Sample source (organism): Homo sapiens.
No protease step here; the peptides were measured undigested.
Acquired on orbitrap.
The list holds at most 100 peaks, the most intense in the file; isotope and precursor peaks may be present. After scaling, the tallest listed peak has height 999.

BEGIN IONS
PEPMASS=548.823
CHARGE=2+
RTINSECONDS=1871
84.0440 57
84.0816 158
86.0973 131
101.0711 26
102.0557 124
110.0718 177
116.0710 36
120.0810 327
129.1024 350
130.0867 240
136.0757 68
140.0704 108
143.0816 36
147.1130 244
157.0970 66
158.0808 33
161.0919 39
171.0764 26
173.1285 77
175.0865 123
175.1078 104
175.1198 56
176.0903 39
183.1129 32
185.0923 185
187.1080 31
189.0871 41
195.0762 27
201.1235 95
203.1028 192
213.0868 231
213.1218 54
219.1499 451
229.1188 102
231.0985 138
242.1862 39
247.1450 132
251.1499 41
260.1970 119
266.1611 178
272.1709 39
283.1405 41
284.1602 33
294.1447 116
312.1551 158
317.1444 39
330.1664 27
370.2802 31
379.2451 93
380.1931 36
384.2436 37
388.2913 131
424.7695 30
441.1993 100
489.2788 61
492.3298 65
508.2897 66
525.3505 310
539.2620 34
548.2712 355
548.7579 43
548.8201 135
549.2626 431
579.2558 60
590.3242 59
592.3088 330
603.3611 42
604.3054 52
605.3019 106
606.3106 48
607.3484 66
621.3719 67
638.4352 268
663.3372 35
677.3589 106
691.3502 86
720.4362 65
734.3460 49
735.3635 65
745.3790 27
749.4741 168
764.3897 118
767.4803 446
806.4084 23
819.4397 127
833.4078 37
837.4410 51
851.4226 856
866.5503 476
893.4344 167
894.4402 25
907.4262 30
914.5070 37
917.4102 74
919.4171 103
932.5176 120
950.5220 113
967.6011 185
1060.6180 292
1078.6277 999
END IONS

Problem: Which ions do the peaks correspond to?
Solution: y1 +K at 147.1130, y2 +L at 260.1970, y3 +K at 388.2913, y4 +H at 525.3505, y5 +L at 638.4352, y6 +E at 767.4803, y6++ at 384.2436, y7 +V at 866.5503, y8 +T at 967.6011, b2 +ET at 231.0985, b3 +V at 330.1664, b7 at 837.4410, b8 +L at 950.5220, y1-H2O at 129.1024, y1-NH3 at 130.0867, y2-H2O at 242.1862, y3-H2O at 370.2802, y6-H2O at 749.4741, y7-H2O++ at 424.7695, b2-H2O at 213.0868, b3-H2O at 312.1551, b4-H2O at 441.1993, b6-H2O at 691.3502, b7-H2O at 819.4397, b8-H2O at 932.5176, a1 at 102.0557, a2 at 203.1028, precursor++ at 548.8201, internal LHK at 379.2451, internal ELH at 380.1931, internal LHKL at 492.3298, internal ELHK at 508.2897, immonium E-H2O at 84.0440, immonium K-NH3 at 84.0816, immonium L/I at 86.0973, immonium H at 110.0718

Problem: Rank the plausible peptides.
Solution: ETVELHKLK, high, 99%

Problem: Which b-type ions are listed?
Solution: b2, b3, b7 and b8.

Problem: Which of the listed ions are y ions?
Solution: y1, y2, y3, y4, y5, y6, y7 and y8.